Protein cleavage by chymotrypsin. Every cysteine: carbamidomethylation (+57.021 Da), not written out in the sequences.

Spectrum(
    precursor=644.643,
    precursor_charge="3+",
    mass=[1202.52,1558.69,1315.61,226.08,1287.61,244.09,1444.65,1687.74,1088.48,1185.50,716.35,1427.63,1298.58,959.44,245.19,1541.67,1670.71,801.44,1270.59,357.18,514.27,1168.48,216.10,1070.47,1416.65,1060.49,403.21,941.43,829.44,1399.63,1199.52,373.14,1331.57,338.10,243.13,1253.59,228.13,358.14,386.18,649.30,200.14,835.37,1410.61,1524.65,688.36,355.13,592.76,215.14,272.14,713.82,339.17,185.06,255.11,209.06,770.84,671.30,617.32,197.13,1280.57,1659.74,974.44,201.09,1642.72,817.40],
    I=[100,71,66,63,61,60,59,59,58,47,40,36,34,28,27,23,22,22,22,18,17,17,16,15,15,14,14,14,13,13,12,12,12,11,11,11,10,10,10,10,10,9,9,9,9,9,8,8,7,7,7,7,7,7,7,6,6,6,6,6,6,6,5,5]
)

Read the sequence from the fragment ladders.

Precursor (3+) at m/z 644.643: neutral mass 1930.907 Da.

For the b series, read from the N-terminus and start from a proton (1.007):
b2 272.14: +271.13 = maybe D + R; order not shown
b3 386.18: +114.04 = N
b4 514.27: +128.09 = K
b6 716.35: +202.08 = maybe A + M, or T + T; order not shown
b8 959.44: +243.09 = maybe D + Q, or E + N, or G + W; order not shown
b9 1088.48: +129.04 = E
b10 1202.52: +114.04 = N
b11 1315.61: +113.09 = L/I
b12 1444.65: +129.04 = E
b13 1558.69: +114.04 = N
b14 1687.74: +129.05 = E
Interval from the last b ion to the full peptide (MH+ less H2O): 226.16 = a gap consistent with L/I + L/I

Putting the steps together: <gap 271.13>NK<gap 202.08><gap 243.09>ENLENE<gap 226.16>. This is not a full sequence. L is written for L/I.

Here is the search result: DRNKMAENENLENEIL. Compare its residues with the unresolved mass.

The gap of 271.13 is DR, calculated 271.128.
The gap of 202.08 is MA, calculated 202.078.
The gap of 243.09 is EN, calculated 243.086.
The gap of 226.16 is IL, calculated 226.168.
The whole peptide comes to 1930.905 Da, against 1930.907 measured.

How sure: very high
Peak labels:
- internal NL-CO, 200.14
- internal AE, 201.09
- internal LE-CO, 215.14
- internal EN-CO, 216.10
- internal EN-H2O, 226.08
- internal NL, 228.13
- internal LE, 243.13
- internal EN, 244.09
- y2+, 245.19
- b2-NH3+, 255.11
- b2+, 272.14
- internal ENL-H2O, 339.17
- internal ENE-H2O, 355.13
- internal ENL, 357.18
- internal NEN, 358.14
- internal ENE, 373.14
- b3+, 386.18
- b4+, 514.27
- b10-H2O++, 592.76
- b11-H2O++, 649.30
- a6+, 688.36
- b12-H2O++, 713.82
- b6+, 716.35
- b13-H2O++, 770.84
- b14-H2O++, 835.37
- b8-H2O+, 941.43
- b8+, 959.44
- a9+, 1060.49
- b9-H2O+, 1070.47
- b9+, 1088.48
- b10-NH3+, 1185.50
- b10+, 1202.52
- y11-NH3+, 1270.59
- y11+, 1287.61
- b11-NH3+, 1298.58
- b11+, 1315.61
- a12+, 1416.65
- b12-NH3+, 1427.63
- b12+, 1444.65
- b13-NH3+, 1541.67
- b13+, 1558.69
- a14+, 1659.74
- b14-NH3+, 1670.71
- b14+, 1687.74